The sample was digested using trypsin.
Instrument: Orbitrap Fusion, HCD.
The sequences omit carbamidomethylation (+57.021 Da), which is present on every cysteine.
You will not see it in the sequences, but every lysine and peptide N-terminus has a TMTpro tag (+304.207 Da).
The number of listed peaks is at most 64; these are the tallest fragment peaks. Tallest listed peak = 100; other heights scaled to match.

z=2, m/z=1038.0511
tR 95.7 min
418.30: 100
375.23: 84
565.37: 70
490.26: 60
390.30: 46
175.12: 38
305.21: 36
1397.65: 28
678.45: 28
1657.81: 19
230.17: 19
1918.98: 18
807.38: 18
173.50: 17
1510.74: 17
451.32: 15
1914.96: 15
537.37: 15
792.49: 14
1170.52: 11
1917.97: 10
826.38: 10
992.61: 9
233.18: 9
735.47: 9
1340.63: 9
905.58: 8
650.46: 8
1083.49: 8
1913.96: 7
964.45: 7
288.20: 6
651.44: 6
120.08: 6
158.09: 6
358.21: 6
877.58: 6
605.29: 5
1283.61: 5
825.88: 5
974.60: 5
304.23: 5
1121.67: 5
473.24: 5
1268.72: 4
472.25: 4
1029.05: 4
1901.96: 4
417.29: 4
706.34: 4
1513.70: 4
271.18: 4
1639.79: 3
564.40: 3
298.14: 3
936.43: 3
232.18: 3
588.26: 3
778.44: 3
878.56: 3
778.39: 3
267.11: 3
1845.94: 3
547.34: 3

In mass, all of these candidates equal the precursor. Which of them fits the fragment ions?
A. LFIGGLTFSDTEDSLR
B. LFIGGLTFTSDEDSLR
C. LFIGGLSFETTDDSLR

Option C. Tally of matched b and y ions: 16 for A, 16 for B and 23 for C.

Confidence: confident
What each peak is: [(120.08, "imm(F)"), (158.09, "y(1)-NH3"), (175.12, "y(1)"), (271.18, "y(2)-NH3"), (288.20, "y(2)"), (305.21, "intact tag"), (358.21, "y(3)-NH3"), (375.23, "y(3)"), (390.30, "a(1)"), (418.30, "b(1)"), (472.25, "y(4)-H2O"), (473.24, "y(4)-NH3"), (490.26, "y(4)"), (537.37, "a(2)"), (565.37, "b(2)"), (588.26, "y(5)-NH3"), (605.29, "y(5)"), (650.46, "a(3)"), (678.45, "b(3)"), (706.34, "y(6)"), (735.47, "b(4)"), (792.49, "b(5)"), (807.38, "y(7)"), (877.58, "a(6)"), (905.58, "b(6)"), (936.43, "y(8)"), (974.60, "b(7)-H2O"), (992.61, "b(7)"), (1029.05, "parent-H2O++"), (1083.49, "y(9)"), (1121.67, "b(8)-H2O"), (1170.52, "y(10)"), (1268.72, "b(9)"), (1283.61, "y(11)"), (1340.63, "y(12)"), (1397.65, "y(13)"), (1510.74, "y(14)"), (1639.79, "y(15)-H2O"), (1657.81, "y(15)")]